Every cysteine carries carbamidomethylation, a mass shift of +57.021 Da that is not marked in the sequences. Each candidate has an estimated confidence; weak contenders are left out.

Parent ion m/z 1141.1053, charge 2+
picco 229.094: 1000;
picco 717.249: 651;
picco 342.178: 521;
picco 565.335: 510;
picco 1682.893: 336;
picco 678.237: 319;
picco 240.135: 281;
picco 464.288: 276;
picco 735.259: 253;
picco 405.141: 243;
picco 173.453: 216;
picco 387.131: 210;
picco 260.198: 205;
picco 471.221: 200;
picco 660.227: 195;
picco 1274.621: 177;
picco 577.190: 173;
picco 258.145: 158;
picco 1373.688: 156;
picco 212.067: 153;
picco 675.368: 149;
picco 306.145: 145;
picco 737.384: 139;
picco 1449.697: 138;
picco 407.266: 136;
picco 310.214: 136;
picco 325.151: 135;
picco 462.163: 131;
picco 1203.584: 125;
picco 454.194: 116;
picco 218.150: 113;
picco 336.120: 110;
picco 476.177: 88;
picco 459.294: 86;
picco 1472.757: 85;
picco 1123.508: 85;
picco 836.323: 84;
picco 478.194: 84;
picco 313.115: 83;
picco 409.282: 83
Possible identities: {"NNIEKPIVVAGNEEVSEQIAK": "99%"}
Modifications: none
Molecular formula: C98H165N27O35
Theoretical neutral mass: 2280.1961 Da
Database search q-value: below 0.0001
Protein: MutL protein (HMPREF0397_1008, D5RCS3)
Residues: 154-174
Assignments: [(212.07, "b2-NH3"), (218.15, "y2"), (229.09, "b2"), (310.21, "internal PIV"), (325.15, "b3-NH3"), (342.18, "b3"), (409.28, "internal PIVV"), (454.19, "b4-NH3"), (459.29, "y4"), (471.22, "b4"), (675.37, "y6"), (1203.58, "y11"), (1274.62, "y12"), (1373.69, "y13"), (1472.76, "y14"), (1682.89, "y16")]

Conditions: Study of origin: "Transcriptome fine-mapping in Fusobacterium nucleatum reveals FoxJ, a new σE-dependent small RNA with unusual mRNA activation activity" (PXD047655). In terms of species, the sample is from Fusobacterium nucleatum subsp. nucleatum ATCC 23726. Experimental condition: strain: ATCC 23726; material: cells; genome: NZ_CP028109.1. Digestion: trypsin. Precursors were fragmented using HCD; instrument: Orbitrap Fusion.